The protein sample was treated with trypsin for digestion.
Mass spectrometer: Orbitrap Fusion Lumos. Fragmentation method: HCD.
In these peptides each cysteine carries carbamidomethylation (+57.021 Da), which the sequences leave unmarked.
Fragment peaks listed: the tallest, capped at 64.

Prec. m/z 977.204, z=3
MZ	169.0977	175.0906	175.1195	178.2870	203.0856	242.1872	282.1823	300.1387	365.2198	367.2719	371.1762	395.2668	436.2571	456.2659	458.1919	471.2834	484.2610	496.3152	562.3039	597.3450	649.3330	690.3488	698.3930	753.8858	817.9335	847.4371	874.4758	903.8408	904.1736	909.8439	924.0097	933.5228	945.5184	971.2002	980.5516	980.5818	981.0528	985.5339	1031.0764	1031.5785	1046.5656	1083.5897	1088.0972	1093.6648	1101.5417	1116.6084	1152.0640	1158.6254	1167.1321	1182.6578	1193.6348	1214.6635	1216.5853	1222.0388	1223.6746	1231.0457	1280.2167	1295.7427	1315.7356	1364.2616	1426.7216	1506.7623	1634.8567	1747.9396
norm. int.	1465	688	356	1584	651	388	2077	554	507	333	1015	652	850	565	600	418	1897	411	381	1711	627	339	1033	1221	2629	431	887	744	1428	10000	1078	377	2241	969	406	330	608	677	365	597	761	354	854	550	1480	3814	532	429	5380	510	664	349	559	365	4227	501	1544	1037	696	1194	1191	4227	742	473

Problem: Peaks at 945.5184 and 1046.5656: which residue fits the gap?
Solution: The spacing comes out at 101.0472. That corresponds to threonine (T), residue mass 101.0477.

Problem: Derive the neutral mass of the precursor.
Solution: First m/z − 1.00728, then × 3: 2928.590 Da.

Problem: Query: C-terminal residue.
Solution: Lysine, i.e. K.

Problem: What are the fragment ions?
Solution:
* 365.2198 = y3 +FAK
* 436.2571 = y4 +A
* 945.5184 = y9
* 1046.5656 = y10 +T
* 1193.6348 = y11 +F
* 1506.7623 = y14 +PSE
* 753.8858 = y14 2+
* 1634.8567 = y15 +K
* 817.9335 = y15 2+
* 1747.9396 = y16 +I
* 874.4758 = y16 2+
* 924.0097 = y17 2+ +V
* 980.5516 = y18 2+ +I
* 1031.0764 = y19 2+ +T
* 1088.0972 = y20 2+ +N
* 1116.6084 = y21 2+ +G
* 1167.1321 = y22 2+ +T
* 1223.6746 = y23 2+ +L
* 1280.2167 = y24 2+ +L
* 1315.7356 = y25 2+ +A
* 1364.2616 = y26 2+ +P
* 909.8439 = y26 3+
* 203.0856 = b2 +MA
* 300.1387 = b3 +P
* 371.1762 = b4 +A
* 484.2610 = b5 +L
* 597.3450 = b6 +L
* 698.3930 = b7 +T
* 1083.5897 = b11
* 1182.6578 = b12 +V
* 1295.7427 = b13 +I
* 1158.6254 = y22-NH3 2+
* 1214.6635 = y23-H2O 2+
* 933.5228 = b18-H2O 2+
* 175.0906 = a2
* 456.2659 = a5
* 971.2002 = parent-H2O 3+
* 169.0977 = int AP
* 242.1872 = int IK
* 282.1823 = int PAL
* 395.2668 = int PALL
* 496.3152 = int PALLT
* 981.0528 = y18 2+ M+1
* 1031.5785 = y19 2+ M+1

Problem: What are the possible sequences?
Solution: MAPALLTGNTIVIKPSEFTPNNAIAFAK
P(correct): 99%